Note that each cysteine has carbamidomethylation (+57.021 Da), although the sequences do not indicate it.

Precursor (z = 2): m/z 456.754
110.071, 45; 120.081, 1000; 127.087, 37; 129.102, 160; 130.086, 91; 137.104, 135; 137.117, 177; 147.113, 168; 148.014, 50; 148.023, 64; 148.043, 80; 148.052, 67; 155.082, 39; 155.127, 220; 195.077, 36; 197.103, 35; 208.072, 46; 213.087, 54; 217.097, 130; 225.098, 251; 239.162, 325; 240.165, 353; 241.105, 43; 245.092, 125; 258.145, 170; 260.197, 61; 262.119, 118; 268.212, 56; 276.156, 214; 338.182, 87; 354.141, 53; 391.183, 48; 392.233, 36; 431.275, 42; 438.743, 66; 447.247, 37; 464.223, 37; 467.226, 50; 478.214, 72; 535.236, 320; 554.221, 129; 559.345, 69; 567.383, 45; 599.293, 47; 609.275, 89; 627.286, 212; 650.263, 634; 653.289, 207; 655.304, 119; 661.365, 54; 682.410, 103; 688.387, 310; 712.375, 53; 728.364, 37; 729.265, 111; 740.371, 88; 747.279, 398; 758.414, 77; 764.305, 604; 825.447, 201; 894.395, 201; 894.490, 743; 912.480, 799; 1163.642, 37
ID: ETDK(+8)YIK(+8), 0.90
Modified residues: a heavy SILAC label on K4 and a heavy SILAC label on K7 | Formula: C28[13C]12H65N5[15N]4O14 | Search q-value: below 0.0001 | Source protein: Syntaxin-7 (STX7, O15400) | Location: 65-71 | Precursor neutral mass: 911.493 Da | Residues the ladder does not order: none
Peak assignments: 155.127 y1 | 268.212 y2 | 431.275 y3 | 567.383 y4 | 682.410 y5 | 392.233 y6++ | 137.117 y1-H2O | 213.087 b2-H2O | 464.223 b4-H2O | 627.286 b5-H2O | 740.371 b6-H2O

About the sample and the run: Sample: Homo sapiens. The study identifies proteins that interact with PD-1 in Jurkat T cells expressing Twin-Strep-tagged PD-1 after contact with SILAC heavy-labelled Raji B cells, expressing or lacking PD-L1, that present the superantigen SEE. Cells were analysed before stimulation and after 2 min of stimulation, in three independent replicates. Jurkat-PD-1-OST cells mixed with SILAC heavy (Lys8/Arg10) Raji cells plus SEE, lysed in n-dodecyl-β-maltoside, Strep-Tactin affinity purification, trypsin digestion; Orbitrap Fusion Lumos HCD data-dependent acquisition. Sample details: strain: Jurkat T cells with heavy-labelled Raji B cells; material: PD-1-OST affinity-purified complexes from cell lysate; extract: Strep-Tactin affinity purification. Digestion was done with trypsin. Run on Orbitrap Fusion Lumos. Charge deconvolution was applied to those fragments whose charge was readable.